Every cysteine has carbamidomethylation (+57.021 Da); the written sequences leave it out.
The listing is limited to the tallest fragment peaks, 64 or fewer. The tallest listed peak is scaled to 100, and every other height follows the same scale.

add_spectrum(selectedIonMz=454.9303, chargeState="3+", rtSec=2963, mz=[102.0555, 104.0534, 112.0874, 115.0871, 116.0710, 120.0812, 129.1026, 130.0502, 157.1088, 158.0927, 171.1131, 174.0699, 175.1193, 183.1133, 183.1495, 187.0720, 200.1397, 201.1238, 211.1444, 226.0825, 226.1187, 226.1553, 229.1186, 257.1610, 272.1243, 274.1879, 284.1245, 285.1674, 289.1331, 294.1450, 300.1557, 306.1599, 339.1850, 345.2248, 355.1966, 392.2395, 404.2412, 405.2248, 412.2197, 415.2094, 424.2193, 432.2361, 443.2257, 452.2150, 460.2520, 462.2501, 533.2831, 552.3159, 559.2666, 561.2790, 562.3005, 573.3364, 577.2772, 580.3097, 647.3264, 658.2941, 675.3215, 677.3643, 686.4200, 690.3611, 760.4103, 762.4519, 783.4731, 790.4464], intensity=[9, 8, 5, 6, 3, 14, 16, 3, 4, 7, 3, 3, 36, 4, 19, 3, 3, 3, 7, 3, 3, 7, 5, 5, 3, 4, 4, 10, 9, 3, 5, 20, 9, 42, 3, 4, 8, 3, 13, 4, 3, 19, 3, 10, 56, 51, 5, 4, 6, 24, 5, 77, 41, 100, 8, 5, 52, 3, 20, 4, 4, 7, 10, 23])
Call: (+42.01)-LNRGPPLLPTSR
Assignment confidence: 45%
Competing matches: (+42.01)-LNRGPLPLPTSR, probability 30%
The peaks leave doubt about the order of one residue pair.
Measured neutral mass: 1361.769 Da
Ions assigned for the first candidate: y1 175.12 | y4 460.25 | y5 573.34 | y6 686.42 | y7 783.47 | y7^2 392.24 | b6 677.36 | y1-18 157.11 | y1-17 158.09 | y4-17 443.23 | int(PL-28) 183.15 | int(PL) 211.14 | R-17 immonium 112.09
Probable second peptide in the scan: RQFENLDGVMR (3+, m/z 455.56): b2 285.17 | y2 306.16 | y3 405.22 | b3 432.24 | y4 462.25 | b4 561.28 | y5 577.28 | b5 675.32 | y6 690.36

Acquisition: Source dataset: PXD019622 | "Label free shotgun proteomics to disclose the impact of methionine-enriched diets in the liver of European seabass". The material is from Dicentrarchus labrax. Conditions of this sample: material: liver; time: 85 days of feeding. Peptides were generated by digestion with trypsin. Acquisition instrument: Q Exactive.